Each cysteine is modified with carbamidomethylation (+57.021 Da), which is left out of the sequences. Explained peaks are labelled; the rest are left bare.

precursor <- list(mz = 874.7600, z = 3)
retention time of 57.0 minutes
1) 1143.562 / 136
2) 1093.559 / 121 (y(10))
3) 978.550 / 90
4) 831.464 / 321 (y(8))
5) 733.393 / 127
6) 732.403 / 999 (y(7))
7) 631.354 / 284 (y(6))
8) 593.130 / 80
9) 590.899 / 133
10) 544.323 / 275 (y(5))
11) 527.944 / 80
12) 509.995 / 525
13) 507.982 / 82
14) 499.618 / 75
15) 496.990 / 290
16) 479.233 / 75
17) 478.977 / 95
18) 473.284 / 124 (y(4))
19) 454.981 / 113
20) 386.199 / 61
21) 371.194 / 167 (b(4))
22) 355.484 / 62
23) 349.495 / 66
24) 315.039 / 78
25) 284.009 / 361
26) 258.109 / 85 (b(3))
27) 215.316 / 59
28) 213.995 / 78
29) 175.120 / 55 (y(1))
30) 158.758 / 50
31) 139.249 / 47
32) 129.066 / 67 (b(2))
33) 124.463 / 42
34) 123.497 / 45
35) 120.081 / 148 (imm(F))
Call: GAELIWDKDDPSAMDFVTSAANLR (confidence 90%)
Molecular formula: C114H176N30O39S
Calculated mass: 2621.2432 Da
Bond coverage: 10 of 23
Source protein: SUMO-activating enzyme subunit 2 (UBA2, Q9UBT2)
Protein's organism: Homo sapiens

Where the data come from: The sample was obtained from Homo sapiens. Ion dissociation was performed by HCD.